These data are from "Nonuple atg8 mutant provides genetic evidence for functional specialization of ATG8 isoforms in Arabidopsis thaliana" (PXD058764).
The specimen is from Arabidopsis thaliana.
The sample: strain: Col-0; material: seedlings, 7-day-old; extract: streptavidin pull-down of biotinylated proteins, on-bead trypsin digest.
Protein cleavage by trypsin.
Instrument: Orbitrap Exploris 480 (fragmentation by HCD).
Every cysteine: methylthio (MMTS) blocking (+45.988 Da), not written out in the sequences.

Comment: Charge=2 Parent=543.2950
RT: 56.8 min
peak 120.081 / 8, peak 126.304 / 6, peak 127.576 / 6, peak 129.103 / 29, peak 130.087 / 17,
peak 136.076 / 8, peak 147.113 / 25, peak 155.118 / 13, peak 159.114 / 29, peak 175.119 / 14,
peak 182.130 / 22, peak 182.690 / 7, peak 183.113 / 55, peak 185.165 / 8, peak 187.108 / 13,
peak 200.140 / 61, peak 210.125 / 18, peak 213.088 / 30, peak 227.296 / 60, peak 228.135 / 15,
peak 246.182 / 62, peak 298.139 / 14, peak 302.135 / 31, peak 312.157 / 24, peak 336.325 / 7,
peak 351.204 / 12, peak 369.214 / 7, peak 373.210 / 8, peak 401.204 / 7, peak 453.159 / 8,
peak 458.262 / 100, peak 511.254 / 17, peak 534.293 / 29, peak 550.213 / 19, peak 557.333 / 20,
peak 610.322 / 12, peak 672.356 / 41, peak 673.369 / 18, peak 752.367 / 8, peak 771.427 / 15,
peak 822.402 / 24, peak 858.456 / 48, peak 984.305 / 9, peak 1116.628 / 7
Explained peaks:
  129.103 y1-H2O
  130.087 y1-NH3
  147.113 y1
  159.114 internal VS-CO
  187.108 internal VS
  200.140 a2
  210.125 b2-H2O
  213.088 internal PD
  228.135 b2
  246.182 y2
  298.139 b3-NH3
  302.135 internal SVD
  312.157 internal DVP
  401.204 internal VSVD
  458.262 y4
  511.254 b5-H2O
  534.293 precursor-H2O²⁺
  557.333 y5
  610.322 b6-H2O
  672.356 y6
  771.427 y7
  822.402 b8-H2O
  858.456 y8
Hits:
#1 QVSVDVPDVK, 0.99
Calculated monoisotopic mass: 1084.5764 Da
Precursor error: -0.9 ppm
Measured neutral mass: 1084.575 Da